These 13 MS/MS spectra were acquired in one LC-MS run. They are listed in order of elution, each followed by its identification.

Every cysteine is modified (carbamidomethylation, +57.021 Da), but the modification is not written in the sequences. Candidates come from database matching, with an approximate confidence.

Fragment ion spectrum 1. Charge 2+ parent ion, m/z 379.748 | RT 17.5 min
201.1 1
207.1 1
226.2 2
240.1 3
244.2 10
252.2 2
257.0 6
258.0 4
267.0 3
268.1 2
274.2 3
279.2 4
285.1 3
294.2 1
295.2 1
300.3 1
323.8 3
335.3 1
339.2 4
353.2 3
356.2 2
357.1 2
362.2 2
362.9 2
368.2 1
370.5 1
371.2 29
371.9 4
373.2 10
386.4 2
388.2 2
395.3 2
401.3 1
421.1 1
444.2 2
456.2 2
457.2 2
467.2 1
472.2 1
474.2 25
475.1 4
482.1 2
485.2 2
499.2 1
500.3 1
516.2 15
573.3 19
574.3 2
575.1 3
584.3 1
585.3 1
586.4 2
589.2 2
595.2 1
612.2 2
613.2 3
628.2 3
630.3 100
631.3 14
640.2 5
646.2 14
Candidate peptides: {"KGVTVVR": 0.99}
Elemental formula: C33H63N11O9
Bond coverage: 5 of 6
Peak labels: 274.2 [y2], 285.1 [b3], 373.2 [y3], 474.2 [y4], 475.1 [y4 isotope], 573.3 [y5], 574.3 [y5 isotope], 612.2 [y6-H2O], 630.3 [y6], 631.3 [y6 isotope]

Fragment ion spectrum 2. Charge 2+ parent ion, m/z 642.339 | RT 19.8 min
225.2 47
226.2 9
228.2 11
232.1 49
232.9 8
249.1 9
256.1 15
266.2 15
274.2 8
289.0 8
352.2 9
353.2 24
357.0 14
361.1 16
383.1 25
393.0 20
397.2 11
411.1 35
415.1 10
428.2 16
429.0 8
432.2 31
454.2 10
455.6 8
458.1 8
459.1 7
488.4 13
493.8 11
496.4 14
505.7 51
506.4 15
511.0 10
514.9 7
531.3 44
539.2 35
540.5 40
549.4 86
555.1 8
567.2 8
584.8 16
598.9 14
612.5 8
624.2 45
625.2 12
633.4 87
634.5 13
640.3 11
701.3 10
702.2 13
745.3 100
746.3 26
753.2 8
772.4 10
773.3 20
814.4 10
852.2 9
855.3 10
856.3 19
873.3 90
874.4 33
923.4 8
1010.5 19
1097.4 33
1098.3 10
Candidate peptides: {"SVSHQTLVAEGR": 0.99}
Elemental formula: C53H90N18O19
Bond coverage: 10 of 11
Peak labels: 232.1 [y2], 256.1 [b3-H2O], 274.2 [b3], 361.1 [y3], 383.1 [a4], 411.1 [b4], 432.2 [y4], 505.7 [y9++], 531.3 [y5], 539.2 [b5], 549.4 [y10++], 598.9 [y11++], 633.4 [prec-H2O++], 640.3 [b6], 745.3 [y7], 746.3 [y7 isotope], 753.2 [b7], 873.3 [y8], 874.4 [y8 isotope], 923.4 [b9], 1010.5 [y9], 1097.4 [y10], 1098.3 [y10 isotope]

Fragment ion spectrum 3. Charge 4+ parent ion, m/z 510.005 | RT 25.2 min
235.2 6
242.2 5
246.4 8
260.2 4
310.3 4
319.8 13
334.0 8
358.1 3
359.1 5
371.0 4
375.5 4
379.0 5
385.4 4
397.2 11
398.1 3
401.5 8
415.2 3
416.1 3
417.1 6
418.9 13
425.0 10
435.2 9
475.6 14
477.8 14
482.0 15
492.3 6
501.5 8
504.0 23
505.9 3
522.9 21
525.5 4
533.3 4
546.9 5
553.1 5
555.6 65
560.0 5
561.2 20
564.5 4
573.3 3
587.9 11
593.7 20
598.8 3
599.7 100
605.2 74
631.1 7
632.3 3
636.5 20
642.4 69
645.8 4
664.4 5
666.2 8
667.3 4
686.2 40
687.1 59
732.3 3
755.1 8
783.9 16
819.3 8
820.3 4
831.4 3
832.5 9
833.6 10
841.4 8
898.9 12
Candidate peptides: {"LKDDGHYVCISTGRPYR": 0.99}
Elemental formula: C88H137N27O27S
Bond coverage: 11 of 16
Peak labels: 242.2 [b2], 401.5 [b10+++], 418.9 [y7++], 435.2 [y3], 475.6 [y8++], 504.0 [y12+++], 522.9 [y13+++], 555.6 [y9++], 561.2 [y14+++], 599.7 [y15+++], 605.2 [y10++], 642.4 [y16+++], 666.2 [b6], 667.3 [b6 isotope], 686.2 [y11++], 755.1 [y12++], 783.9 [y13++], 841.4 [y14++ or b15-H2O++], 898.9 [y15++]

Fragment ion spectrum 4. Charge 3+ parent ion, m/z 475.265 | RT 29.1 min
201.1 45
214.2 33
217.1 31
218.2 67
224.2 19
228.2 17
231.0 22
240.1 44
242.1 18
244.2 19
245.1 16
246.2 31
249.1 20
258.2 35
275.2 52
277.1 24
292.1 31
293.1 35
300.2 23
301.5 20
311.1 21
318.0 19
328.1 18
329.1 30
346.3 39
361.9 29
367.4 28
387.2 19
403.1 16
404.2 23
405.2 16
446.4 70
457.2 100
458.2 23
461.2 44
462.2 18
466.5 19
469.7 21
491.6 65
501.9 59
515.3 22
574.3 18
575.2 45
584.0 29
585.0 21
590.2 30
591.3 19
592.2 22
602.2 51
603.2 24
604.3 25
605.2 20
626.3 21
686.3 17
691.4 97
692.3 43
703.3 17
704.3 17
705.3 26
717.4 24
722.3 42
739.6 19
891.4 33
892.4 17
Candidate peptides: {"QIYQSITESVKK": 0.99}
Elemental formula: C63H106N16O21
Bond coverage: 6 of 11
Peak labels: 214.2 [a2], 242.1 [b2], 275.2 [y2], 346.3 [y6++], 387.2 [b3-H2O], 446.4 [y8++], 461.2 [y4], 462.2 [y4 isotope], 575.2 [b10++], 590.2 [y5], 602.2 [b5-H2O], 603.2 [b5-H2O isotope], 691.4 [y6], 692.3 [y6 isotope], 891.4 [y8], 892.4 [y8 isotope]

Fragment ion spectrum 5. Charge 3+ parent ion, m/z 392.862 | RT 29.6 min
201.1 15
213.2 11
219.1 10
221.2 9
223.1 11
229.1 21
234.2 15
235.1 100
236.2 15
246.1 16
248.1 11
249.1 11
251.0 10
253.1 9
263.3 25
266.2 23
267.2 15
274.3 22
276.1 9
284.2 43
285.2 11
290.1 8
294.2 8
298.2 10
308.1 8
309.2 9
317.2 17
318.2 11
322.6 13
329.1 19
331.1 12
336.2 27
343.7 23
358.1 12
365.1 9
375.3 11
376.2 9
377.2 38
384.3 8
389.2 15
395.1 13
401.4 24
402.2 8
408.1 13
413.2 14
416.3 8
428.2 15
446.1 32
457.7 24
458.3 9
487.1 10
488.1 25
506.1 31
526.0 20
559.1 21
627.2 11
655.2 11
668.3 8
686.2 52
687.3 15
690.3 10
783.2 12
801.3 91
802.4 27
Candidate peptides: {"YVIDCLEHK": 0.99}
Elemental formula: C52H81N13O16S
Bond coverage: 5 of 8
Peak labels: 235.1 [a2], 263.3 [b2], 266.2 [y2-H2O], 284.2 [y2], 343.7 [y5++], 401.4 [y6++], 413.2 [y3], 457.7 [y7++], 686.2 [y5], 687.3 [y5 isotope], 801.3 [y6], 802.4 [y6 isotope]

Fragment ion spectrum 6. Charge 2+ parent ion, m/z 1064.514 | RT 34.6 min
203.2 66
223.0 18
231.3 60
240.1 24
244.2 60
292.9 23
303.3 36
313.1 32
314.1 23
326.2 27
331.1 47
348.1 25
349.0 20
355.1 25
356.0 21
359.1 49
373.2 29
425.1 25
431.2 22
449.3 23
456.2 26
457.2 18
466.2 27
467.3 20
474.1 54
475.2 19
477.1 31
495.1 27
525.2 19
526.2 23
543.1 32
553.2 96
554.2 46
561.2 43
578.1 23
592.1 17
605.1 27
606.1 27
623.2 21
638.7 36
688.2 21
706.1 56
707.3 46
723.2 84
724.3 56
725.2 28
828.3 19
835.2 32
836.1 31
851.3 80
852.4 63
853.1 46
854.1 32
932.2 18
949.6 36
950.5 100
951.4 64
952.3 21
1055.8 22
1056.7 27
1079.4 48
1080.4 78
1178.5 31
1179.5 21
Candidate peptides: {"TEQDSYEPVEVQGLSYKR": 0.99}
Elemental formula: C92H142N24O34
Bond coverage: 12 of 17
Peak labels: 203.2 [a2], 303.3 [y2], 331.1 [a3], 359.1 [b3], 456.2 [b4-H2O], 466.2 [y3], 474.1 [b4], 475.2 [b4 isotope], 543.1 [b5-H2O], 553.2 [y4], 554.2 [y4 isotope], 561.2 [b5], 638.7 [y11++], 706.1 [b6-H2O], 723.2 [y6], 835.2 [b7-H2O], 851.3 [y7], 853.1 [b7], 854.1 [b7 isotope], 932.2 [b8-H2O], 949.6 [y16++], 950.5 [y8], 951.4 [y8 isotope], 1079.4 [y9], 1178.5 [y10 or b10]

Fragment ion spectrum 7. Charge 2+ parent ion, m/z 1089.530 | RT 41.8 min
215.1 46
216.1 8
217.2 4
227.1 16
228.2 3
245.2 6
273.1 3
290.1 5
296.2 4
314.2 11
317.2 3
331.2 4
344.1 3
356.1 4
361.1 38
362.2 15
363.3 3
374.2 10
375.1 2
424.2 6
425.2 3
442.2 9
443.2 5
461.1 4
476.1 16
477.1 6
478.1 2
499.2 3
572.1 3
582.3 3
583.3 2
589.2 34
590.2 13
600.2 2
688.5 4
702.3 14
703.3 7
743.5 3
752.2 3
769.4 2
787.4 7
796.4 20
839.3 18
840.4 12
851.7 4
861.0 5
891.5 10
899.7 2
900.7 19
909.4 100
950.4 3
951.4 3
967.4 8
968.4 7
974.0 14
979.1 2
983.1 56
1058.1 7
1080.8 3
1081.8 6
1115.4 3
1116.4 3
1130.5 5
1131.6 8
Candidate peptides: {"TIFPESQGTSYQHILDADR": 0.99}
Elemental formula: C95H144N26O33
Bond coverage: 10 of 18
Peak labels: 215.1 [b2], 273.1 [y2-NH3], 290.1 [y2], 361.1 [y3], 362.2 [b3], 363.3 [b3 isotope], 442.2 [b4-NH3], 476.1 [y4], 477.1 [y4 isotope], 572.1 [y5-NH3], 589.2 [y5], 590.2 [y5 isotope], 702.3 [y6], 703.3 [y6 isotope], 839.3 [y7], 840.4 [y7 isotope], 950.4 [y8-NH3], 967.4 [y8], 1130.5 [y9]

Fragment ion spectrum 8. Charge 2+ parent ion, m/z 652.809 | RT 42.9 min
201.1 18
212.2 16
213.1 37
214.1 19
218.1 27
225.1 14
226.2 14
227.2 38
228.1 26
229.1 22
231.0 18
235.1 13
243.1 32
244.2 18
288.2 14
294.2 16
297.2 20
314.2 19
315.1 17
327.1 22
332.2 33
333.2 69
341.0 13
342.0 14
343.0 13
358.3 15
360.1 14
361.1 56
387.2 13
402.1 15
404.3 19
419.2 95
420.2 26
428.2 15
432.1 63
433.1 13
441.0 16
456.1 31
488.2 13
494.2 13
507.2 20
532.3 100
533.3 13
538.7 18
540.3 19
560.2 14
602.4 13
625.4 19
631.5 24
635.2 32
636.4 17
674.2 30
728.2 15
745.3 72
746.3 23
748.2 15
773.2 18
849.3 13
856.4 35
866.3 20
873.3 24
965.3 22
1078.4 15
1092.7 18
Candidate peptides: {"MWNQGQQVWK": 0.90}
Elemental formula: C59H85N17O15S
Bond coverage: 4 of 9
Peak labels: 333.2 [y2], 432.1 [b3], 433.1 [b3 isotope], 494.2 [y8++], 560.2 [b4 or y4], 728.2 [b6-NH3], 745.3 [y6], 746.3 [y6 isotope], 873.3 [y7 or b7]

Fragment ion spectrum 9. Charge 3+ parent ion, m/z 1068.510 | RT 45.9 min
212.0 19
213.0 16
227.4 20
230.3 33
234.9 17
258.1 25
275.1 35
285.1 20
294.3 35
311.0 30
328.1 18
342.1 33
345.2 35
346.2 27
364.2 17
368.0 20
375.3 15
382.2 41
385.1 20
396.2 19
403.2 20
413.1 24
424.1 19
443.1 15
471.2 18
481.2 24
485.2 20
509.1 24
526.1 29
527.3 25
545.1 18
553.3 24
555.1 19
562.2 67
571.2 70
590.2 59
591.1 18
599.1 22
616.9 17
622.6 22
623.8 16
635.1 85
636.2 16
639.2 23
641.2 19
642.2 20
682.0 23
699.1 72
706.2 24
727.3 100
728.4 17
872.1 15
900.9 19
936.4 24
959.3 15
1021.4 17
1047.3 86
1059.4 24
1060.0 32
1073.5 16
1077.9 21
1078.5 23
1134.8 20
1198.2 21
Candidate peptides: {"FYAAHHPFTMPVREDLELIETAPEDM[Oxidation]K": 0.90}
Elemental formula: C144H215N35O44S2
Bond coverage: 10 of 26
Peak labels: 294.3 [y2], 311.0 [b2], 364.2 [b6++ or b3-H2O], 382.2 [b3], 562.2 [b14+++ or a5], 590.2 [b5], 591.1 [b5 isotope], 635.1 [y5], 636.2 [y5 isotope], 706.2 [y6], 727.3 [b6], 728.4 [b6 isotope], 936.4 [y8], 1021.4 [b17++], 1077.9 [b18++], 1134.8 [b19++]

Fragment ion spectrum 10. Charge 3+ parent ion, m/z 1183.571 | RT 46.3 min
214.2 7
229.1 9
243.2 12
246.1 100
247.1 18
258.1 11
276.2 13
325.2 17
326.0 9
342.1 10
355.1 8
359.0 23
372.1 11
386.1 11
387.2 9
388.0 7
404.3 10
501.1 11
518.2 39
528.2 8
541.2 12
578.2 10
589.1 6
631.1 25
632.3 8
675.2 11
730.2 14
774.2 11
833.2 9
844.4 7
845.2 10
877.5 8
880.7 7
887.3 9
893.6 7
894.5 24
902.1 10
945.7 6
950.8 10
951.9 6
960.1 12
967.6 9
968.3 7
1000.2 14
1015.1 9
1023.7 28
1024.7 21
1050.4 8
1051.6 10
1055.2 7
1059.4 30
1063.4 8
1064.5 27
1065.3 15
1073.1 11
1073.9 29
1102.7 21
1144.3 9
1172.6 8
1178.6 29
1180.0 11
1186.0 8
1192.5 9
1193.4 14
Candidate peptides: {"MNLPVQTDERQPEQHNQVPDEWFVLNQEK": 0.90}
Elemental formula: C154H234N44O51S
Bond coverage: 12 of 28
Peak labels: 246.1 [b2], 258.1 [y2-H2O], 276.2 [y2], 342.1 [b3-NH3 or b6++], 359.0 [b3], 386.1 [y3-H2O], 404.3 [y3], 501.1 [y4-NH3], 518.2 [y4], 631.1 [y5], 632.3 [y5 isotope], 730.2 [y6], 877.5 [y7], 1023.7 [b17++], 1063.4 [y8], 1073.1 [b18++], 1192.5 [y9]

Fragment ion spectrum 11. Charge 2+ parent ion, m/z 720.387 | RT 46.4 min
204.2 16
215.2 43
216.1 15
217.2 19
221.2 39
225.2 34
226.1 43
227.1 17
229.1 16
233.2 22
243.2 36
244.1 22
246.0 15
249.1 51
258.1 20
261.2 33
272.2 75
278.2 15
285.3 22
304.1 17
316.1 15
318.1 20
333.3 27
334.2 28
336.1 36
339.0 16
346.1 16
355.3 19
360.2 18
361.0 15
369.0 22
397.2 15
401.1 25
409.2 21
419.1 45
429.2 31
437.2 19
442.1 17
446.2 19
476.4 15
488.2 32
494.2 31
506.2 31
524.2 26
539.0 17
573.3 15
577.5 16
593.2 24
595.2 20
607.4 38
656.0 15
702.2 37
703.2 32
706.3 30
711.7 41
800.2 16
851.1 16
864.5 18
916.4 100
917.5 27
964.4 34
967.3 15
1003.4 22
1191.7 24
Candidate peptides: {"[Gln->pyro-Glu]-QHSTSPIIFISAR": 0.99}
Elemental formula: C65H102N18O19
Bond coverage: 9 of 12
Peak labels: 221.2 [a2], 229.1 [y2-NH3], 246.0 [y2], 249.1 [b2], 316.1 [y3-NH3], 318.1 [b3-H2O], 333.3 [y3], 336.1 [b3], 409.2 [a4], 419.1 [b4-H2O], 437.2 [b4], 446.2 [y4], 506.2 [b5-H2O], 524.2 [b5], 593.2 [y5], 706.3 [y6], 711.7 [prec-H2O++], 916.4 [y8], 917.5 [y8 isotope], 1003.4 [y9], 1191.7 [y11]

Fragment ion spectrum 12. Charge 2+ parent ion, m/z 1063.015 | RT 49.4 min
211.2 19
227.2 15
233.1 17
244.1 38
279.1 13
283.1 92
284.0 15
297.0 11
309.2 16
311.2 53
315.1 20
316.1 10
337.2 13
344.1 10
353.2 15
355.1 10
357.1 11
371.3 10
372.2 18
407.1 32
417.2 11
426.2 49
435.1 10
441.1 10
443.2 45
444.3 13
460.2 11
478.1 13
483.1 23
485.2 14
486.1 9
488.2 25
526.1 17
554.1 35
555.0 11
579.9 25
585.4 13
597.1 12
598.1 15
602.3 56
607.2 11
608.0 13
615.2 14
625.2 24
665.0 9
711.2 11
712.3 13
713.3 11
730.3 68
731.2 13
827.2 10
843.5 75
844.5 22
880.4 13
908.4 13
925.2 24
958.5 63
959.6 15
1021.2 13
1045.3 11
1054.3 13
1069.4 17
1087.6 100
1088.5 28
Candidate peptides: {"FYDQAGNEIEDLQNRVTL": 0.99}
Elemental formula: C92H141N25O33
Bond coverage: 12 of 17
Peak labels: 233.1 [y2], 283.1 [a2], 311.2 [b2], 426.2 [b3], 488.2 [y4], 526.1 [a4], 554.1 [b4], 555.0 [b4 isotope], 602.3 [y5], 607.2 [b5-H2O], 625.2 [b5], 730.3 [y6], 731.2 [y6 isotope], 843.5 [y7], 844.5 [y7 isotope], 908.4 [b8-NH3 or y16++], 925.2 [b8], 958.5 [y8], 959.6 [y8 isotope], 1087.6 [y9], 1088.5 [y9 isotope]

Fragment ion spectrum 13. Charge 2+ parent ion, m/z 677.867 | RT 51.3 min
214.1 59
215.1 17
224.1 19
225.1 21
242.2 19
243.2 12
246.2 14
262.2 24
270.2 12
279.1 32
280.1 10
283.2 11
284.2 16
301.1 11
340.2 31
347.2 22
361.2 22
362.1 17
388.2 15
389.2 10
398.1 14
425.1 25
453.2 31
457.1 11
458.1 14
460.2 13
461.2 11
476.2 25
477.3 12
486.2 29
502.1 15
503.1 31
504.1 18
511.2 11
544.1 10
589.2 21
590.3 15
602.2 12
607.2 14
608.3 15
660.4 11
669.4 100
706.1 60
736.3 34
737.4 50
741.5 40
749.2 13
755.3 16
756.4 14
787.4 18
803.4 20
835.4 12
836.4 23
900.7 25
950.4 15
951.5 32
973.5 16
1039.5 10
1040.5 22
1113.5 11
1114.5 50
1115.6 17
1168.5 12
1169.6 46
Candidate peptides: {"QLYDVFIETVK": 0.99}
Elemental formula: C64H99N13O19
Bond coverage: 8 of 10
Peak labels: 214.1 [a2], 224.1 [b2-H2O], 225.1 [b2-NH3], 242.2 [b2], 246.2 [y2], 347.2 [y3], 388.2 [b3-NH3], 458.1 [y4-H2O], 476.2 [y4], 502.1 [b4-H2O], 503.1 [b4-NH3], 589.2 [y5], 602.2 [b5-NH3], 736.3 [y6], 749.2 [b6-NH3], 835.4 [y7], 950.4 [y8], 1113.5 [y9]

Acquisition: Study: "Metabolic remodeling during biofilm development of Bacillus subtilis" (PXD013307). Species of origin: Bacillus subtilis subsp. subtilis NCIB 3610 = ATCC 6051 = DSM 10. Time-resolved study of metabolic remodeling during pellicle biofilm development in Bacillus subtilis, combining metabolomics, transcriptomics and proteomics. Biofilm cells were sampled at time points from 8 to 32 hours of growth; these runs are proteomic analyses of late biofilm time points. Peptides were generated by digestion with trypsin. Fragmentation | HCD. The fragment scans are low resolution (about ±0.5 m/z).